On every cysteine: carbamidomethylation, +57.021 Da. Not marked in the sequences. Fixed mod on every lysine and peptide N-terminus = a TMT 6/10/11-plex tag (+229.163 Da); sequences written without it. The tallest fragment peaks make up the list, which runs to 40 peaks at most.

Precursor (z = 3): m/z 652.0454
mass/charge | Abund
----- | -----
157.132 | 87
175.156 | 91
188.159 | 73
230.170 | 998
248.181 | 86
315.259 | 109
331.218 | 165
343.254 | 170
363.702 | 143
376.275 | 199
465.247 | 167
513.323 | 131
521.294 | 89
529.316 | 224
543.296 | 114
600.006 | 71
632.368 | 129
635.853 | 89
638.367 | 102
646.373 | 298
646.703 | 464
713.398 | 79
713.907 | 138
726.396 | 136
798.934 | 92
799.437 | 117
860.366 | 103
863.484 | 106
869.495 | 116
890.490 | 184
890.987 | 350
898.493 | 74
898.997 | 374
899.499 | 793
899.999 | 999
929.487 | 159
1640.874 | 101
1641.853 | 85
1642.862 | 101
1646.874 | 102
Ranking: {"IADREDEYKK": "90%"}
Modifications: only the fixed ones; Molecular formula: C78[13C]12H147N18[15N]3O26; Mass error: +0.2 ppm; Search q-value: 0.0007; Observed mass: 1953.114 Da
Labelled peaks:
- y1, 376.275
- y4++, 513.323
- b1, 343.254
- b3, 529.316
- b6, 929.487
- b6++, 465.247
- a1, 315.259
- parent-NH3+++, 646.373
- intact tag, 230.170
- parent-NH3+++ 13C, 646.703

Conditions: Species in the dataset: Homo sapiens and Mus musculus. Lysis, reduction/alkylation, SP3 trypsin digestion, TMT isobaric labelling, pooling, offline high pH reversed-phase fractionation; nanoLC C18 with DDA on Orbitrap Fusion Lumos, positive mode. Sample conditions: method: TMT isobaric labelling, high pH reversed-phase fractionation, nanoLC-MS/MS DDA; fraction: fraction 11. Digestion was done with trypsin. These are HCD spectra.